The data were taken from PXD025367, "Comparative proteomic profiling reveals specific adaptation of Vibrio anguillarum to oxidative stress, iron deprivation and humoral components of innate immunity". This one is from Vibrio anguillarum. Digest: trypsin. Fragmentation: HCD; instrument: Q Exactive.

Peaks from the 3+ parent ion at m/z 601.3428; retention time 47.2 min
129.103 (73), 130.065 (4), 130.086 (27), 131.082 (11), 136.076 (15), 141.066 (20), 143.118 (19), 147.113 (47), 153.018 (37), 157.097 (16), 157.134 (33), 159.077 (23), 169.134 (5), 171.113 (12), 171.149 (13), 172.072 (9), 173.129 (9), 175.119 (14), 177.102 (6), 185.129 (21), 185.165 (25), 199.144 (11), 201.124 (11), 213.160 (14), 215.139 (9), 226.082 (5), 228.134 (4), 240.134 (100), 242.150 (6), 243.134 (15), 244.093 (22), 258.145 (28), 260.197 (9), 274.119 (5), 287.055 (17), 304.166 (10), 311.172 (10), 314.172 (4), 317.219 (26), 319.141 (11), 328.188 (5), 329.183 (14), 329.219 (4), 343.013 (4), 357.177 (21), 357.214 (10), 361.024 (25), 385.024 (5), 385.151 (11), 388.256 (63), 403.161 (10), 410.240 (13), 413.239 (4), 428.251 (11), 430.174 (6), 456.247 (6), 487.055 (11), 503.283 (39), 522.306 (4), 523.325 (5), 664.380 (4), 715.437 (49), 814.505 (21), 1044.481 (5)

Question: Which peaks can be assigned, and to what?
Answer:
129.103  y1-18
130.086  y1-17
131.082  a2
141.066  b2-18
143.118  internal-VA-28
147.113  y1
157.134  internal-AI-28
159.077  b2
171.113  internal-VA
171.149  internal-VV-28
172.072  internal-NG
173.129  internal-TV-28
185.129  internal-AI
185.165  internal-VL-28
199.144  internal-VV
201.124  internal-TV
213.160  internal-VL
215.139  internal-IE-28
226.082  internal-EN-18
240.134  b3-18
242.150  internal-AGL
243.134  internal-IE
244.093  internal-EN
258.145  b3
260.197  y2
304.166  internal-GFV
314.172  internal-AIE
317.219  y3
319.141  internal-NGF
328.188  internal-LVD
329.219  a4
357.177  internal-IEN
357.214  b4
388.256  y4
410.240  b5-18
413.239  internal-VAIE
428.251  b5
503.283  y5
523.325  b6-18
715.437  y7
814.505  y8

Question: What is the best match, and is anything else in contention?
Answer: GTVVAIENGFVLVDAGLK
Reliability: 0.99

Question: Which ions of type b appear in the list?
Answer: b2, b3, b4 and b5.